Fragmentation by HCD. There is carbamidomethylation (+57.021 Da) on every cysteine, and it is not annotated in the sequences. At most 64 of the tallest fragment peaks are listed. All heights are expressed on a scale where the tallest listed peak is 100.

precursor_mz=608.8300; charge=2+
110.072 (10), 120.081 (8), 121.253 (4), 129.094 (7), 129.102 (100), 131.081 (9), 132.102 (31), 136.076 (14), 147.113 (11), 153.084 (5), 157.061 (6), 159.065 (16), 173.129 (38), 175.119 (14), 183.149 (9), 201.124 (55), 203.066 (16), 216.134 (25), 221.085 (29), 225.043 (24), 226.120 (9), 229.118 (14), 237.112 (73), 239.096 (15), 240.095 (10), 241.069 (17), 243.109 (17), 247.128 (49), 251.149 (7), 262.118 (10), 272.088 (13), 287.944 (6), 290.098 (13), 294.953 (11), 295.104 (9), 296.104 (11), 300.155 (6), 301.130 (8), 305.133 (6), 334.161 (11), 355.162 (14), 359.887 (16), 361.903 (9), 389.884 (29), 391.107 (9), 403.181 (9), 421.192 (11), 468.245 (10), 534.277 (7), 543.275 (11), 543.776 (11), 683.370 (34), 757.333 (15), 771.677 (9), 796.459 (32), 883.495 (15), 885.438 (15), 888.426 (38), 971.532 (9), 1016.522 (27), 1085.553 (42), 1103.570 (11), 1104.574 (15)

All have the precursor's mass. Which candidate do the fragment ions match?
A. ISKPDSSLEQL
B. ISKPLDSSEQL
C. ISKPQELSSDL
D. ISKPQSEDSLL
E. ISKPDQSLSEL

Answer: C, ISKPQELSSDL. Totals of matched b and y ions: 7 for A, 7 for B, 14 for C, 8 for D and 7 for E.

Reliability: good
What each peak is:
y1 132.102
a2 173.129
b2 201.124
y2-H2O 229.118
y2 247.128
int. SSD-H2O 272.088
int. SSD 290.098
y3 334.161
int. PQE 355.162
y4-H2O 403.181
y4 421.192
int. PQEL 468.245
y5 534.277
b10^2 543.275
y10-NH3^2 543.776
b6 683.370
b7 796.459
b8 883.495
y8 888.426
y9 1016.522
b10 1085.553
y10 1103.570